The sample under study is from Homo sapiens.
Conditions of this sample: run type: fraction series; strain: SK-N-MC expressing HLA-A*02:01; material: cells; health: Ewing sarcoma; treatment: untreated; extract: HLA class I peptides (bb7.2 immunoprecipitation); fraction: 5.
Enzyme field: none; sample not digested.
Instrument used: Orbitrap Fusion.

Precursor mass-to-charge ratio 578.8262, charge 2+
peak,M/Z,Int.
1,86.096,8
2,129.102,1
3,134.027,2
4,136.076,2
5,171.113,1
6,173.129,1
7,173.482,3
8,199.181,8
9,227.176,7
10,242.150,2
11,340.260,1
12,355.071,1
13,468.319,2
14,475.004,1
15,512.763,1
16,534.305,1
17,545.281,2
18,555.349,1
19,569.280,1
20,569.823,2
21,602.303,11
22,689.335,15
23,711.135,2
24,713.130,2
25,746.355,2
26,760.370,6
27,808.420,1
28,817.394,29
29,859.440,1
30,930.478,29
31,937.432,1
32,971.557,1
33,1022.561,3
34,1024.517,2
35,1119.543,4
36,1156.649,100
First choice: LLLGASGGGGGARA
Chance of being right: 0.99
Elemental formula: C48H85N17O16 | Error: +1.6 ppm | Matched intensity: 87% | Protein: Insulin-like growth factor-binding protein 2 (IGFBP2, P18065) | Position in protein: 23-36
Ions assigned:
- Imm-L/I, 86.096
- LG internal, 171.113
- a2, 199.181
- b2, 227.176
- LGA internal, 242.150
- b3, 340.260
- b5, 468.319
- b13++, 534.305
- y7, 545.281
- b6, 555.349
- parent-H2O++, 569.823
- y8, 602.303
- y9, 689.335
- y10, 760.370
- y11, 817.394
- y12, 930.478
- parent, 1156.649